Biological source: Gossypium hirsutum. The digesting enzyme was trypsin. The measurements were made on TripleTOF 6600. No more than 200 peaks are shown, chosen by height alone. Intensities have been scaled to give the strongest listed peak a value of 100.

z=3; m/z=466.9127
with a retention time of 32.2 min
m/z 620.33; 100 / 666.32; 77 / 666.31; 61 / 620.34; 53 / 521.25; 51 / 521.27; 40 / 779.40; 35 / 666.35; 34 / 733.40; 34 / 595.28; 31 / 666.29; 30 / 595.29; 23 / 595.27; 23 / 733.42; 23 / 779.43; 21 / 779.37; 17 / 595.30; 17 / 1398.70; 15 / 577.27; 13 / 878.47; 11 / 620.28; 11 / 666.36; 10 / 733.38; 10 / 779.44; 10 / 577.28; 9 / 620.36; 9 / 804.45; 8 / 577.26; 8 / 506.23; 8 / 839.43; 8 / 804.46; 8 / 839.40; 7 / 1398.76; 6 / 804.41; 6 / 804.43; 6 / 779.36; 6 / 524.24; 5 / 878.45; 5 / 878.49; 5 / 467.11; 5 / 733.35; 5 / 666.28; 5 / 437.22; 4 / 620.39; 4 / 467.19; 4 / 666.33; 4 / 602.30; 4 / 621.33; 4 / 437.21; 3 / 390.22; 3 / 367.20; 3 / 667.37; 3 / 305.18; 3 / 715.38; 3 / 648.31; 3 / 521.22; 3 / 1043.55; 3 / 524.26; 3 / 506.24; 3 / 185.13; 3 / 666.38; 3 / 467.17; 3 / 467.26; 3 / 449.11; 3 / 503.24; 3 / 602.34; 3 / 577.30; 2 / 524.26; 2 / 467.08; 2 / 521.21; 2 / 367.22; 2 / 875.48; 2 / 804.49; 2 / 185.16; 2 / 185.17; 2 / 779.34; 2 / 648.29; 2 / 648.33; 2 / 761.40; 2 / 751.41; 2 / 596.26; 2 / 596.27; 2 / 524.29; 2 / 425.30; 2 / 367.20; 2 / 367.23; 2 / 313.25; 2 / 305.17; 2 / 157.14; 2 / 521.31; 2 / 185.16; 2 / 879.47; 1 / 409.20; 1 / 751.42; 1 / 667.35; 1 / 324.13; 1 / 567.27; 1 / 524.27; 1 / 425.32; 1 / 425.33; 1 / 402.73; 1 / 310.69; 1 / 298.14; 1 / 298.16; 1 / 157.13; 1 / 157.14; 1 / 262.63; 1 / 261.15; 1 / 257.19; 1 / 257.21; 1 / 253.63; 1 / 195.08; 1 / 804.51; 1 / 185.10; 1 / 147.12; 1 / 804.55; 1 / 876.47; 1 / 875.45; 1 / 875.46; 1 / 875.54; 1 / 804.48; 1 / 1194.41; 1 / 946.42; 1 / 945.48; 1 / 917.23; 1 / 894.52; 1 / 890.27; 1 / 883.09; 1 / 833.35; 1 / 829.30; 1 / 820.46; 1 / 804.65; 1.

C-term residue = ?
K, lysine.

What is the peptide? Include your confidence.
HGEISAAIVTDGTK
Posterior probability: 99%
Next best: n/a

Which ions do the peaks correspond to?
y3 at 305.18; y5 at 521.25; y6 at 620.33; y7 at 733.40; y7 2+ at 367.20; y8 at 804.45; y9 at 875.48; b3 at 324.13; b4 at 437.22; b5 at 524.26; b5 2+ at 262.63; b6 at 595.29; b7 at 666.32; b8 at 779.40; b9 at 878.47; y5-H2O at 503.24; y10-NH3 at 945.48; b5-H2O at 506.23; b6-H2O at 577.27; b7-H2O at 648.31; b8-H2O at 761.40; a8 at 751.41; b9 isotope at 879.47

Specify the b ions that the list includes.
b3, b4, b5, b6, b7, b8 and b9.

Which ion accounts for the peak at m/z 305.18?
Identity of m/z 305.18: y3 - the last 3 residues (GTK), charge 1+.

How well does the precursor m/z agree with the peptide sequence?
Theoretical m/z 466.9123; mass error +0.9 ppm.

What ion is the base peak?
What appears at m/z 620.33 is y6, namely the last 6 residues (VTDGTK), charge 1+.